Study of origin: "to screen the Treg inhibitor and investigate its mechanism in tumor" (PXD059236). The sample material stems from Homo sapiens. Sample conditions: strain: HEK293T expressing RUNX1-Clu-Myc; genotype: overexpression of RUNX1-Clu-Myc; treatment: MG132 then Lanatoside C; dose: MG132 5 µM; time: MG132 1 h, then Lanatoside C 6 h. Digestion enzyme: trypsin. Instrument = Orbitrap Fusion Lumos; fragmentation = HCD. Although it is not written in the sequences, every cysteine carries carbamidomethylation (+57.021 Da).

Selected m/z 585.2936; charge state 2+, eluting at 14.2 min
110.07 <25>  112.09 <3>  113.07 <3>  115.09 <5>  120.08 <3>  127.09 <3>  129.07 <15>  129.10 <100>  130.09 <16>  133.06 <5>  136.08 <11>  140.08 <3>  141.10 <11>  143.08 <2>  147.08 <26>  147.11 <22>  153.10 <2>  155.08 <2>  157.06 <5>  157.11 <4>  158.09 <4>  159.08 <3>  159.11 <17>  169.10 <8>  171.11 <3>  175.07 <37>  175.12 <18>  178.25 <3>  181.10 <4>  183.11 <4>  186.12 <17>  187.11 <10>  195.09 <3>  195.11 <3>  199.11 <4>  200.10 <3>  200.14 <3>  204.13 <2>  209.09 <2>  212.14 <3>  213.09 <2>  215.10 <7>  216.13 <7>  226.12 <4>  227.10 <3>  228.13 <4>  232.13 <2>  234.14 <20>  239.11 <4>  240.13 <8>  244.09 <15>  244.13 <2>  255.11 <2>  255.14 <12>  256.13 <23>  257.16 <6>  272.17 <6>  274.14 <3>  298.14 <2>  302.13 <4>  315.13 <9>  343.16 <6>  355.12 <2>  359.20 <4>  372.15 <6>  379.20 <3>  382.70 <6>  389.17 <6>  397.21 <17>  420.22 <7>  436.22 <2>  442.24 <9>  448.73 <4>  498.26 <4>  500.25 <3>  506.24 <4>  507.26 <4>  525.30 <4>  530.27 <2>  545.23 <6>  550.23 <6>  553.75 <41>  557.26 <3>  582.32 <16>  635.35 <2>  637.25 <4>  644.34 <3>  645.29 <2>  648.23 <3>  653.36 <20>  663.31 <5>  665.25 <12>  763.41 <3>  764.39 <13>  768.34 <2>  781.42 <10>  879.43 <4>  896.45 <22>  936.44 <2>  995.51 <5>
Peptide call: SSVDQAGKYSK
Confidence in the match: 99%
Mods: none | Calculated monoisotopic mass: 1168.5724 Da | Precursor mass error: +0.2 ppm | Explained intensity: 53% | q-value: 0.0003 | Species: Homo sapiens | Precursor neutral mass: 1168.573 Da
Fragment annotation:
m/z 147.11: y1+
m/z 234.14: y2+
m/z 397.21: y3+
m/z 525.30: y4+
m/z 582.32: y5+
m/z 653.36: y6+
m/z 781.42: y7+
m/z 896.45: y8+
m/z 448.73: y8++
m/z 995.51: y9+
m/z 498.26: y9++
m/z 175.07: b2+
m/z 274.14: b3+
m/z 389.17: b4+
m/z 936.44: b9+
m/z 129.10: y1-H2O+
m/z 130.09: y1-NH3+
m/z 216.13: y2-H2O+
m/z 379.20: y3-H2O+
m/z 635.35: y6-H2O+
m/z 763.41: y7-H2O+
m/z 764.39: y7-NH3+
m/z 382.70: y7-NH3++
m/z 157.06: b2-H2O+
m/z 256.13: b3-H2O+
m/z 147.08: a2+
m/z 257.16: internal-AGK
m/z 302.13: internal-SVD
m/z 315.13: internal-DQA
m/z 343.16: internal-VDQ
m/z 372.15: internal-DQAG
m/z 420.22: internal-AGKY
m/z 436.22: internal-GKYS
m/z 136.08: immonium Y
Probably mixed in: RDYDDM[+15.9949]SPR [z=2] - y1+ 175.12, y2+ 272.17, y3+ 359.20, y4+ 506.24, b4+ 550.23, b5+ 665.25